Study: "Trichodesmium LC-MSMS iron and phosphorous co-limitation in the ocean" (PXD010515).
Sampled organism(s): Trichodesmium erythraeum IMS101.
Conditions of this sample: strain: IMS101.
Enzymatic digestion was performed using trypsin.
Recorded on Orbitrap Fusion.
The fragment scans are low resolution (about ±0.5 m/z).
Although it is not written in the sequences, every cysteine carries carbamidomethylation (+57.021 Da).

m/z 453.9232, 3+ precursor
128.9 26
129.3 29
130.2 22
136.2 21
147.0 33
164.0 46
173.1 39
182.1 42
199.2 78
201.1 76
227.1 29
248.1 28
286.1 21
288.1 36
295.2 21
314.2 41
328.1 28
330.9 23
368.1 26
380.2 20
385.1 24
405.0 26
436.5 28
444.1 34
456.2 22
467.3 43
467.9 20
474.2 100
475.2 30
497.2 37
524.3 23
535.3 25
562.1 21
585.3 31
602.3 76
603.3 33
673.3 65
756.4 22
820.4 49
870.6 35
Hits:
* LLAEIM(+15.99)AKPETK (prob. 0.99)
Modified residues: oxidation on M6
Precursor error: -0.1 ppm
Explained intensity: 43%
Bond coverage: 8 of 11
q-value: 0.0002
Source protein: Alanine--tRNA ligase (alaS, Q10VG8)
Residues: 369-380
Organism: Trichodesmium erythraeum
Explained peaks:
y1	147.0
a2	199.2
b2	227.1
y2	248.1
b8 2+	444.1
y4-H2O	456.2
y8 2+	467.3
y4	474.2
y4 isotope	475.2
y5	602.3
y5 isotope	603.3
y6	673.3
y7	820.4